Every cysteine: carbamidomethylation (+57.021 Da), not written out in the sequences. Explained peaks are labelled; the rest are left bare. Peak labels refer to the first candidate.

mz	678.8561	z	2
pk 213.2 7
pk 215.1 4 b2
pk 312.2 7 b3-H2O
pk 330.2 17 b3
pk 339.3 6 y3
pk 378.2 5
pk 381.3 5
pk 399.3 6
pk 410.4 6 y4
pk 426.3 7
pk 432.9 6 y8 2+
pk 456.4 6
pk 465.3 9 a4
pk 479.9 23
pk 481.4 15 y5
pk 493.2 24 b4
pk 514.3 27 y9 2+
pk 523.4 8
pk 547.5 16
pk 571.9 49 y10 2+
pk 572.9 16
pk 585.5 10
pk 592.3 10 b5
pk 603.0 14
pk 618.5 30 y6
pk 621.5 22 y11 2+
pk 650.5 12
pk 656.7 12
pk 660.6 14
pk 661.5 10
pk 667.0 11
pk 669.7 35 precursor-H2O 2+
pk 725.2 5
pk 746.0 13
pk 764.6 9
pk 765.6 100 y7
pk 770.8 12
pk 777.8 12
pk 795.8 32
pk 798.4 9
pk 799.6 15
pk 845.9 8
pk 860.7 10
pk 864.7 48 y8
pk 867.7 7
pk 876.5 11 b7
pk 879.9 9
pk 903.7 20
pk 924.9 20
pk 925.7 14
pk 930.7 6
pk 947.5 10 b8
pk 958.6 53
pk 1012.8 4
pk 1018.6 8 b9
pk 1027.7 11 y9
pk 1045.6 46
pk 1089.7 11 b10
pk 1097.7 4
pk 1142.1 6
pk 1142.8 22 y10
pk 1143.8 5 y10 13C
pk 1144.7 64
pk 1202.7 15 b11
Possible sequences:
1. DVDYVFHAAALK[+8.0142] 99%
Elemental formula: C57[13C]6H93N13[15N]2O18
Theoretical neutral mass: 1355.6965 Da
Mass error: +0.8 ppm
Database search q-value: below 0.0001
Source protein: UDP-glucose 4-epimerase (capE, A0A0H3K6B9)
Observed mass: 1355.698 Da
Order not shown by the fragments: none

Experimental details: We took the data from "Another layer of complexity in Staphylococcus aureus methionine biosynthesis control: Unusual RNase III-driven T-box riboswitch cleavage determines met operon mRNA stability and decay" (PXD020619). Organism of origin: Staphylococcus aureus subsp. aureus str. Newman. The sample: strain: Newman; material: cells; medium: chemically defined medium without methionine; treatment: methionine addition after methionine deprivation; dose: 10 mM methionine. Proteolysis: trypsin. Fragment m/z values are accurate only to about 0.5.